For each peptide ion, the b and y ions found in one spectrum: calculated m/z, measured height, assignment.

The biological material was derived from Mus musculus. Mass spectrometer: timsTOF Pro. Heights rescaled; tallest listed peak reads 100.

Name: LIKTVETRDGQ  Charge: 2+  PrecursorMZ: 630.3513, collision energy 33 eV
319.125	8	y3
355.270	12	b3
456.318	28	b4
475.226	9	y4
555.386	13	b5
576.274	33	y5
684.429	16	b6
705.316	60	y6
785.477	6	b7
804.385	65	y7
905.432	100	y8
941.578	3	b8
1033.527	39	y9
1056.605	8	b9

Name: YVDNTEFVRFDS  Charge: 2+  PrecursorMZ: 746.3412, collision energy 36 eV
368.145	100	y3
378.166	34	b3
492.209	41	b4
524.246	50	y4
593.257	27	b5
623.315	63	y5
722.299	23	b6
770.383	69	y6
869.368	25	b7
899.426	21	y7
1000.473	62	y8

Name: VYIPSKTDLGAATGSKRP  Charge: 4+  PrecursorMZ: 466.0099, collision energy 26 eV
323.188	72	y6²⁺
394.225	44	y8²⁺
479.277	46	y10²⁺
487.299	54	y4
544.320	33	y5
587.315	33	y12²⁺
645.368	34	y6
651.362	35	y13²⁺
688.403	33	b6
694.878	51	y14²⁺
716.405	26	y7
743.405	100	y15²⁺
787.442	38	y8
844.464	44	y9
1072.575	8	y11

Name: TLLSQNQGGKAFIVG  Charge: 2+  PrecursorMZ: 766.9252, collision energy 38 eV
328.223	96	b3
415.255	50	b4
543.314	64	b5
657.357	100	b6
691.414	46	y7
748.435	60	y8
785.415	37	b7
842.437	82	b8
876.494	10	y9
990.537	22	y10
1098.590	31	b11

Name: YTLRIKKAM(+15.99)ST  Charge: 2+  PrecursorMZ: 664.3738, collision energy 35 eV
378.202	42	b3
425.170	42	y4
534.303	80	b4
553.265	9	y5
647.388	44	b5
681.360	9	y6
775.482	86	b6
794.444	64	y7
903.577	87	b7
950.545	9	y8
1063.629	100	y9

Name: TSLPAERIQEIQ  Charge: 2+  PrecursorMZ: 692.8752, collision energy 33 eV
302.171	83	b3
389.203	27	y3
470.261	44	b5
517.262	52	y4
599.304	48	b6
755.405	61	b7
786.447	48	y6
868.489	38	b8
915.489	25	y7
986.527	14	y8
996.547	100	b9
1083.579	65	y9

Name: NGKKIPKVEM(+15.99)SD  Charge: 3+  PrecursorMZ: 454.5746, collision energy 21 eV
300.167	11	b3
319.703	24	b6²⁺
368.112	12	y3
383.750	12	b7²⁺
411.189	27	y7²⁺
428.262	21	b4
433.285	17	b8²⁺
497.155	13	y4
497.806	61	b9²⁺
531.779	16	y9²⁺
541.346	42	b5
571.324	57	b10²⁺
595.826	30	y10²⁺
596.223	18	y5
614.840	100	b11²⁺
624.337	30	y11²⁺
638.398	18	b6
724.318	21	y6
766.493	2	b7
821.371	14	y7
865.562	15	b8
994.604	11	b9